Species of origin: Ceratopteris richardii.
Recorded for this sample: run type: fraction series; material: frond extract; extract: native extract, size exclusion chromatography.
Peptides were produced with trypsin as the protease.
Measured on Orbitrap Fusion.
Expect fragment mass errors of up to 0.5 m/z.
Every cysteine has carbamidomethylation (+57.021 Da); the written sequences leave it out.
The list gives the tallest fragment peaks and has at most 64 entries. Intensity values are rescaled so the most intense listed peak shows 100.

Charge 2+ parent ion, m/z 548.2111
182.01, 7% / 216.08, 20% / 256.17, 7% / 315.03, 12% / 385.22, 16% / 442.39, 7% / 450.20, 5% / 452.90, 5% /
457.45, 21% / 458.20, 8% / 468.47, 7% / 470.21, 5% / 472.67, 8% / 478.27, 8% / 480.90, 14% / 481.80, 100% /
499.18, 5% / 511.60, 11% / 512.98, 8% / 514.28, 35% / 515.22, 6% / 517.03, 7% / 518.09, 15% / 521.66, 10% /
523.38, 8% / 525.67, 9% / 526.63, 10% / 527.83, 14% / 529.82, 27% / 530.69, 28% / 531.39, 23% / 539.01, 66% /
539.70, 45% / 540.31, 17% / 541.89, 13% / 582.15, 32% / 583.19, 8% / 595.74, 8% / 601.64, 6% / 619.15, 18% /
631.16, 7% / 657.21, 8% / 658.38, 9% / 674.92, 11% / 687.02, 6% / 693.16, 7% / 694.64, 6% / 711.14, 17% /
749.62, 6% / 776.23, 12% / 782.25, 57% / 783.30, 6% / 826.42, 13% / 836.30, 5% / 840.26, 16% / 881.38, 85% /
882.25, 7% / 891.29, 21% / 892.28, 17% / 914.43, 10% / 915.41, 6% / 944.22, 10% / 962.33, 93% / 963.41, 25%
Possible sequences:
1) AALEEDM[Oxidation]DAD (very high)
Chemical formula: C42H66N10O22S
Intensity explained: 32%
Cleavages seen: 6 of 9
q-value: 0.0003
Protein match: Proteasome subunit alpha type (KP509_09G057400, A0A8T2U885)
Residues: 241-250
Protein's organism: Ceratopteris richardii
Measured neutral mass: 1094.408 Da
Residues the ladder does not order: A1-L3, D6-M7
Assigned peaks:
mz,ion
256.17,b3
385.22,b4
514.28,b5
515.22,b5 isotope
539.01,parent-H2O++
582.15,y5
583.19,y5 isotope
693.16,y6-H2O
711.14,y6
776.23,b7
840.26,y7
891.29,b8
962.33,b9
963.41,b9 isotope